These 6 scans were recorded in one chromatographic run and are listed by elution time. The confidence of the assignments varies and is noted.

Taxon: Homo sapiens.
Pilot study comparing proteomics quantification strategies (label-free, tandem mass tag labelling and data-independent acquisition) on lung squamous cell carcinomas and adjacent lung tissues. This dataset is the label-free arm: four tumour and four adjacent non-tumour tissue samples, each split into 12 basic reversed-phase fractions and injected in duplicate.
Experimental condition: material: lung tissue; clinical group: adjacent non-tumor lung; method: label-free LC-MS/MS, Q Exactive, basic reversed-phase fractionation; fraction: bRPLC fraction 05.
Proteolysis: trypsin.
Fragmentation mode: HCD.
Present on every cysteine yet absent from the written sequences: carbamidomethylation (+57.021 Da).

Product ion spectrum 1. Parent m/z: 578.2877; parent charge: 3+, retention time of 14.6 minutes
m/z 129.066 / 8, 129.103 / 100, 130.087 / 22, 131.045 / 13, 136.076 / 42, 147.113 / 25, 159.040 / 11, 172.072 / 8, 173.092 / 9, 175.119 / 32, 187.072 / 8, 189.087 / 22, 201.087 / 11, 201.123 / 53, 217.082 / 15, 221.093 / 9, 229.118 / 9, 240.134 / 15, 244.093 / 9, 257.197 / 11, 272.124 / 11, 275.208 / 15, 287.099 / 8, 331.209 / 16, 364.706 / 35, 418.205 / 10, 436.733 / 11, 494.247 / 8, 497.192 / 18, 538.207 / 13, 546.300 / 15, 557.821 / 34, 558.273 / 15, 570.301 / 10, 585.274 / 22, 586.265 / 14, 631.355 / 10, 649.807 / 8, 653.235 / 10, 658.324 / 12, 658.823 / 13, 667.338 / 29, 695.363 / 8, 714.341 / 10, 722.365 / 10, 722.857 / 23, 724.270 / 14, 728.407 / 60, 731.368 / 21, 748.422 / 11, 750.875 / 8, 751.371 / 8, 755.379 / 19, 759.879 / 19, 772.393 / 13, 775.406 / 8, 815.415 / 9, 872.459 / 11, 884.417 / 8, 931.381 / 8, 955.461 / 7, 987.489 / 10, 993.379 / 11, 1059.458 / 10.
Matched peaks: 147.113 (y1 +K) | 275.208 (y2 +K) | 748.422 (y6) | 667.338 (y11^2+) | 731.368 (y12^2+ +Q) | 159.040 (b1 +[Carbamyl]-D) | 272.124 (b2 +L) | 129.103 (y1-H2O) | 130.087 (y1-NH3) | 257.197 (y2-H2O) | 658.823 (y11-NH3^2+) | 722.365 (y12-H2O^2+) | 722.857 (y12-NH3^2+) | 131.045 (a1)
Peptide call: [Carbamyl]-DLQGRDEQSEEKKK [0.90]
Mods: carbamylation on the N-terminus | Explained intensity: 29% | Bonds covered: 6 of 13 | Order not shown by the fragments: G4-Q8, S9-K12

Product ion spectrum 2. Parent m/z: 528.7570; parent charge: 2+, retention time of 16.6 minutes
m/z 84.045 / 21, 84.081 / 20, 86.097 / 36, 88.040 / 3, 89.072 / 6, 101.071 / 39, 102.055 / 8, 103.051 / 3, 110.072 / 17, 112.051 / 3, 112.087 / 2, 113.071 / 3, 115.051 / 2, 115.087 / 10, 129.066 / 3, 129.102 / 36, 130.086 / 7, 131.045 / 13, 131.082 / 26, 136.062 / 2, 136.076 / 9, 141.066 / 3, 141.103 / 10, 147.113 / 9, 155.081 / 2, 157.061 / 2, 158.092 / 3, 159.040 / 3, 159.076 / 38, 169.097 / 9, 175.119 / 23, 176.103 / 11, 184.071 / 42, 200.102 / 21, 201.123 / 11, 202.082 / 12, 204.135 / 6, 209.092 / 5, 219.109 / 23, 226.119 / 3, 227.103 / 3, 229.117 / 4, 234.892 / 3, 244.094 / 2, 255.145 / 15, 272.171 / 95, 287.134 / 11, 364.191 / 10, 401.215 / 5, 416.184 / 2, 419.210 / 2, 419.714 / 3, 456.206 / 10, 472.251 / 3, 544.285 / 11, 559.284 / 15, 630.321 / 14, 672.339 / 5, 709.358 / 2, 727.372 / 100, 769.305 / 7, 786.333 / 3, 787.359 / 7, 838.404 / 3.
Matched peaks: 175.119 (y1 +R) | 272.171 (y2 +P) | 401.215 (y3 +E) | 472.251 (y4 +A) | 559.284 (y5 +S) | 630.321 (y6 +A) | 727.372 (y7 +P) | 364.191 (y7^2+) | 131.045 (b1 +[Carbamyl]-S) | 202.082 (b2 +A) | 158.092 (y1-NH3) | 255.145 (y2-NH3) | 709.358 (y7-H2O) | 838.404 (y8-NH3) | 419.210 (y8-H2O^2+) | 184.071 (b2-H2O) | 103.051 (a1) | 131.082 (internal-AS-CO) | 141.066 (internal-AS-H2O) | 141.103 (internal-PA-CO) | 159.076 (internal-AS) | 169.097 (internal-PA) | 200.102 (internal-AQ) | 209.092 (internal-EP-H2O) | 226.119 (internal-QP) | 227.103 (internal-EP) | 456.206 (internal-PASAE) | 84.045 (imm E-H2O) | 101.071 (imm Q) | 102.055 (imm E) | 112.087 (imm R-NH3)
Peptide call: [Carbamyl]-SAQPASAEPR [0.99]
Mods: carbamylation on the N-terminus | Explained intensity: 66% | Bonds covered: 9 of 9 | Order not shown by the fragments: none

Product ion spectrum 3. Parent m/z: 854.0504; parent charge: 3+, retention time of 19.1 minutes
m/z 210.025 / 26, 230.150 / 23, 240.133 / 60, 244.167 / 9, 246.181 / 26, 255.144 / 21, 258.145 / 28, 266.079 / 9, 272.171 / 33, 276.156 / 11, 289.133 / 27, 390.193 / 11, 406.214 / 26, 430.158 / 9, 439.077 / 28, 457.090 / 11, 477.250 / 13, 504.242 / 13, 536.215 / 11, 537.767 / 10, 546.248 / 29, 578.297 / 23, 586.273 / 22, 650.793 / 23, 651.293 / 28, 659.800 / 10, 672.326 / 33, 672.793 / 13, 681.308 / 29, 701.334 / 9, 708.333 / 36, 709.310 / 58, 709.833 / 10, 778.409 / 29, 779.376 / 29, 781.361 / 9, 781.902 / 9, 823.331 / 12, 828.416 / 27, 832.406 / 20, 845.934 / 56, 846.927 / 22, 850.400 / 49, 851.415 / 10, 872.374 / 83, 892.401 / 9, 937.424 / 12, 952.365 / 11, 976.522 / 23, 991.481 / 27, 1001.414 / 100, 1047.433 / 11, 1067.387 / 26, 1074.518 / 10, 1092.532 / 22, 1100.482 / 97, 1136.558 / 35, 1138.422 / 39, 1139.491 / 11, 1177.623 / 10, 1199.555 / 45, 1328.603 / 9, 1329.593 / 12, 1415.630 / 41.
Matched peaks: 272.171 (y2 +PR) | 546.248 (y4 +CN) | 709.310 (y5 +Y) | 872.374 (y6 +Y) | 1001.414 (y7 +E) | 1100.482 (y8 +V) | 1199.555 (y9 +V) | 1328.603 (y10 +E) | 1415.630 (y11 +S) | 681.308 (b11^2+) | 255.144 (y2-NH3) | 672.793 (b11-NH3^2+)
Peptide call: [Carbamyl]-EKTKEEYGHSEVVEYYCNPR [0.85]; alternatively EKTK[Carbamyl]EEYGHSEVVEYYCNPR [0.05]
The site of the modification is ambiguous.
Mods: carbamylation on the N-terminus | Explained intensity: 34% | Bonds covered: 9 of 19 | Order not shown by the fragments: E1-H9, C17-N18, P19-R20

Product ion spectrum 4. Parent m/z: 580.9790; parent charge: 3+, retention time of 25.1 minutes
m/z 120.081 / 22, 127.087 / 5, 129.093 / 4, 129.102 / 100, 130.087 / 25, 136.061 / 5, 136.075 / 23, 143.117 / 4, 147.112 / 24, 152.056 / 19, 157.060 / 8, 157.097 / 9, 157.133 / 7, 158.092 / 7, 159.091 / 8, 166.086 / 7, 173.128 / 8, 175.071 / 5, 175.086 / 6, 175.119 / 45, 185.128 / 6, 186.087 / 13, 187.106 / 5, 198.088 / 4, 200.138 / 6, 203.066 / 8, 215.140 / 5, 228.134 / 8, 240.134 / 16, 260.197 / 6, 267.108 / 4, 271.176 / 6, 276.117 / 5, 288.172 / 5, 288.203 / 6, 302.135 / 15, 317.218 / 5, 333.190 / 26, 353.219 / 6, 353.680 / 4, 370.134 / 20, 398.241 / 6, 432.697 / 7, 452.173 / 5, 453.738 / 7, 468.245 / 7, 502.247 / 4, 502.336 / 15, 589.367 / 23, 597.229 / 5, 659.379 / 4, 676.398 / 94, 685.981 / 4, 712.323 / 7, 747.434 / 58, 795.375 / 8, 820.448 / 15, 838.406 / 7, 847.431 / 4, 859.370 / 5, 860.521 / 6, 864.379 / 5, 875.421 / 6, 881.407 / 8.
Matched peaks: 175.119 (y1 +R) | 288.203 (y2 +L) | 502.336 (y4 +TL) | 589.367 (y5 +S) | 676.398 (y6 +S) | 747.434 (y7 +A) | 860.521 (y8 +L) | 157.097 (b1 +[Carbamyl]-L) | 881.407 (b7) | 158.092 (y1-NH3) | 271.176 (y2-NH3) | 659.379 (y6-NH3) | 864.379 (b7-NH3) | 432.697 (b7-NH3^2+) | 129.102 (a1) | 157.060 (internal-SS-H2O) | 157.133 (internal-LA-CO) | 175.071 (internal-SS) | 185.128 (internal-LA) | 200.138 (internal-NL-CO) | 215.140 (internal-TL) | 228.134 (internal-NL) | 267.108 (internal-HE) | 276.117 (internal-SST)
Peptide call: [Carbamyl]-LKHEDTNLASSTLLR [0.70]; alternatively [Carbamyl]-LKHEDTNLASSTIIR [0.25]
Mass alone cannot separate the I and L versions.

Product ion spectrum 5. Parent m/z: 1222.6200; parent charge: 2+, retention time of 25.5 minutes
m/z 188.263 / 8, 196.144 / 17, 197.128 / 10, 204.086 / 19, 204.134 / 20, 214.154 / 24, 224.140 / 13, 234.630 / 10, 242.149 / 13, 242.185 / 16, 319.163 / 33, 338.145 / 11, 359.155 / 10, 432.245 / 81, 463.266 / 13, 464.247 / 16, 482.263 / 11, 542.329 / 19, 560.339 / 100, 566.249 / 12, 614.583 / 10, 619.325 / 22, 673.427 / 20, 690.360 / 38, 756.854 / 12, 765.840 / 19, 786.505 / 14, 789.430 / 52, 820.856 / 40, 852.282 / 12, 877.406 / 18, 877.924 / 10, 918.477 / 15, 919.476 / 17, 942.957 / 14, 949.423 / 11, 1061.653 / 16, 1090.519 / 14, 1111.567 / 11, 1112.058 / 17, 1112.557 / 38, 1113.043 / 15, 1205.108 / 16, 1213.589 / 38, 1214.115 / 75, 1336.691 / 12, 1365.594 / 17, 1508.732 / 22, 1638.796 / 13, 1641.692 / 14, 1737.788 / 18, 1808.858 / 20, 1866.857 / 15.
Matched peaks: 204.134 (y2 +GK) | 319.163 (y3 +D) | 432.245 (y4 +L) | 560.339 (y5 +K) | 673.427 (y6 +L) | 786.505 (y7 +L) | 1061.653 (y9 +FQ) | 1336.691 (y11 +CD) | 1508.732 (y13 +GD) | 242.149 (b2 +QL) | 542.329 (y5-H2O) | 224.140 (b2-H2O) | 482.263 (b4-NH3) | 619.325 (b5-NH3) | 690.360 (b6-NH3) | 789.430 (b7-NH3) | 918.477 (b8-NH3) | 1090.519 (b10-NH3) | 1365.594 (b12-NH3) | 820.856 (b14-NH3^2+) | 877.406 (b15-NH3^2+) | 1866.857 (b16-NH3) | 1111.567 (b19-H2O^2+) | 1112.058 (b19-NH3^2+) | 214.154 (a2) | 1213.589 (parent-NH3^2+) | 242.185 (internal-LK) | 338.145 (internal-EHA) | 919.476 (b8-NH3 13C) | 1112.557 (b19-NH3^2+ 13C)
Peptide call: QLKEHAVEGDCDFQLLKLDGK isolated at M+1 [0.90]
Mods: only the fixed ones | Explained intensity: 67% | Bonds covered: 10 of 20 | Order not shown by the fragments: Q1-L2, K3-E8, G9-D10, C11-D12, F13-Q14, G20-K21

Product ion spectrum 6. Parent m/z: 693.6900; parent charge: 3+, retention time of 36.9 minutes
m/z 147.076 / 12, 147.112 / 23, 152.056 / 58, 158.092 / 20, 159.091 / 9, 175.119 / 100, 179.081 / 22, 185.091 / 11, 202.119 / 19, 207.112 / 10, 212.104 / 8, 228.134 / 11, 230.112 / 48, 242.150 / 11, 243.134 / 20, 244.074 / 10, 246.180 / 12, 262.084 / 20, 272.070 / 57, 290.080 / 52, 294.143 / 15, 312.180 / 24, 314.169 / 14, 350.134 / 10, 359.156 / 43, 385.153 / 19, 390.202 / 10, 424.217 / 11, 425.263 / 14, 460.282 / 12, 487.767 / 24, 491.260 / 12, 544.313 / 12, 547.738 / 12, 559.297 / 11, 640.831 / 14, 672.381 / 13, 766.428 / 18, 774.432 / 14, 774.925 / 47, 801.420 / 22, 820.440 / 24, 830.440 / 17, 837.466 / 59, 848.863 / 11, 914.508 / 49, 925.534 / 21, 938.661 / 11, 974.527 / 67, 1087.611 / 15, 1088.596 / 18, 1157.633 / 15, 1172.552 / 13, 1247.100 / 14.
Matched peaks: 175.119 (y1 +R) | 312.180 (y2 +H) | 425.263 (y3 +I) | 766.428 (y6 +NQV) | 837.466 (y7 +A) | 974.527 (y8 +H) | 487.767 (y8^2+) | 1087.611 (y9 +L) | 544.313 (y9^2+) | 774.432 (y13^2+) | 290.080 (b2 +EC) | 158.092 (y1-NH3) | 820.440 (y7-NH3) | 272.070 (b2-H2O) | 385.153 (b3-H2O) | 262.084 (a2) | 228.134 (internal-QV) | 242.150 (internal-LQ) | 243.134 (internal-LE) | 314.169 (internal-ALE) | 390.202 (internal-LEF)
Peptide call: ECLQALEFLHANQVIHR isolated at M+1 [0.85]
Mods: only the fixed ones | Explained intensity: 49% | Bonds covered: 9 of 16 | Order not shown by the fragments: E1-C2, L3-Q4, A5-F8, N12-V14